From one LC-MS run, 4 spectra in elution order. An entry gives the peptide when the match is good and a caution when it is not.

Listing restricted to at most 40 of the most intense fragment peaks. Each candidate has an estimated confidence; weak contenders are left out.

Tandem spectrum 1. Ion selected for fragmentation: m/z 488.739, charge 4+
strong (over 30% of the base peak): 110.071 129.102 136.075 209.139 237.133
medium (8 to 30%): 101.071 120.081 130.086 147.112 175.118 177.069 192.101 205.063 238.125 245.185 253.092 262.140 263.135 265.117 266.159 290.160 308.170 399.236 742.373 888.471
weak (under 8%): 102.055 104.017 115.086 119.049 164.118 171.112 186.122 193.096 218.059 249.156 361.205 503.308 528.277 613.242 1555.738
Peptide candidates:
  TYTCNVDHKPSNTKVDK at M+2 | 0.90
Measured neutral mass: 1950.927 Da (M+2 peak)
Matched peaks:
110.07,H immonium
129.10,y1-H2O
130.09,y1-NH3
136.08,Y immonium
147.11,y1
262.14,y2
265.12,b2
361.21,y3
528.28,internal-PSNTK
888.47,y8

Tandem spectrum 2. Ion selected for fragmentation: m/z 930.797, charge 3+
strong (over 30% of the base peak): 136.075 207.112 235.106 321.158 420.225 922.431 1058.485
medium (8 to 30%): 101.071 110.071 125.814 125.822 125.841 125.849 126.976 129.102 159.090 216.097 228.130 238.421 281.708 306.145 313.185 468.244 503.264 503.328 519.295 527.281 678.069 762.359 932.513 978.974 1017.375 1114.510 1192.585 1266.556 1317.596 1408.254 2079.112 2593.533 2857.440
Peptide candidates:
  YAATSQVLLPSKDVMQGTDEHVVC(+71.04)K | 0.40
Measured neutral mass: 2789.369 Da
Matched peaks:
101.07,Q immonium
110.07,H immonium
129.10,y1-H2O
136.08,Y immonium
207.11,a2
216.10,internal-SQ
235.11,b2
306.15,b3
313.19,internal-PSK
321.16,y2
420.23,y3
519.30,y4
527.28,internal-PSKDV
922.43,y16++
978.97,y17++
1058.49,y9
1192.59,y21++
1317.60,y11

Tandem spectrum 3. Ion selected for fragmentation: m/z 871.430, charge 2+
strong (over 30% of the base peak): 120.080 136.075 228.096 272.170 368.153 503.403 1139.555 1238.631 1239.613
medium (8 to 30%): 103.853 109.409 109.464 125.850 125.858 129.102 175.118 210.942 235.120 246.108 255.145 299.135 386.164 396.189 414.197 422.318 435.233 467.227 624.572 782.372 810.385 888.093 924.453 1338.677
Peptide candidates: unknown
Measured neutral mass: 1740.845 Da

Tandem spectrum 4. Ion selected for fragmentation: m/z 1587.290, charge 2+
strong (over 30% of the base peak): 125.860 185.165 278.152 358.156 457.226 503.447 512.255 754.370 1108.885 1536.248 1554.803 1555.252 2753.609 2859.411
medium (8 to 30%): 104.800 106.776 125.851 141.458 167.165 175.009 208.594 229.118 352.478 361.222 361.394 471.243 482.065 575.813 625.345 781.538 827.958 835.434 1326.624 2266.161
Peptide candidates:
  VLDELTLSKTDLEM(+15.99)QIESLNEELAYMK at M+2 | 0.60
Measured neutral mass: 3172.565 Da (M+2 peak)
Matched peaks:
185.17,a2
278.15,y2
457.23,b4
471.24,internal-LDEL
512.26,y4
625.35,y5
754.37,y6
1326.62,y11

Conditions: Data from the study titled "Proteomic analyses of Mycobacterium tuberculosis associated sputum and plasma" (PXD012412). Organisms in this study: Mycobacterium tuberculosis and Homo sapiens. Proteomic survey of sputum and blood plasma from people with active tuberculosis, latent tuberculosis and healthy individuals, aiming to find biomarkers that distinguish infection outcomes. Conditions of this sample: extract: FASP tryptic digest. Digested with trypsin. Spectra from Q Exactive, fragmentation method HCD.